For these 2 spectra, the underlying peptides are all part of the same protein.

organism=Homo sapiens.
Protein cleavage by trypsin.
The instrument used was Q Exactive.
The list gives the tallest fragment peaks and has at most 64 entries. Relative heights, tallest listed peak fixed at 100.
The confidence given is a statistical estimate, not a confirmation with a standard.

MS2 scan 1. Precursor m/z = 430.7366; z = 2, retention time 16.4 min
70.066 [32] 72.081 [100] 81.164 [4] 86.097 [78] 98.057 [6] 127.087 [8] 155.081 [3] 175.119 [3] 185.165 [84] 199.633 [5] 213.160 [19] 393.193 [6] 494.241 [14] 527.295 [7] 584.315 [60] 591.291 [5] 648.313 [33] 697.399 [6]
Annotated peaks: 70.066 is imm. P | 72.081 is imm. V | 86.097 is imm. L/I | 127.087 is GP-CO internal | 155.081 is GP internal | 175.119 is y1 | 185.165 is a2 | 213.160 is b2 | 393.193 is y3 | 494.241 is y4 | 527.295 is y5-CH4SO | 584.315 is y6-CH4SO | 591.291 is y5 | 648.313 is y6 | 697.399 is y7-CH4SO
Assignment: VLGPTAM(ox)R
Certainty: 0.99

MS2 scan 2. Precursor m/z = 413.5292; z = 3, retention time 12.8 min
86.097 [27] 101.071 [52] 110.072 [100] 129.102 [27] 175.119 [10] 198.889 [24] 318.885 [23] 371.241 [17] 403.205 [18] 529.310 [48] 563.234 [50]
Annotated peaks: 86.097 is imm. L/I | 175.119 is y1 | 371.241 is b3 | 403.205 is y3 | 529.310 is b5 | 563.234 is y4
Assignment: RTITGM(ox)C(cam)NNR
Certainty: 0.99

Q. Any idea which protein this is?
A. Myeloperoxidase (MPO, P05164).

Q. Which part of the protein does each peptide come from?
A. RTITGMCNNR (174-183), VLGPTAMR (466-473).

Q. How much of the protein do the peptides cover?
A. Covered: 18 of 745 residues = 2%.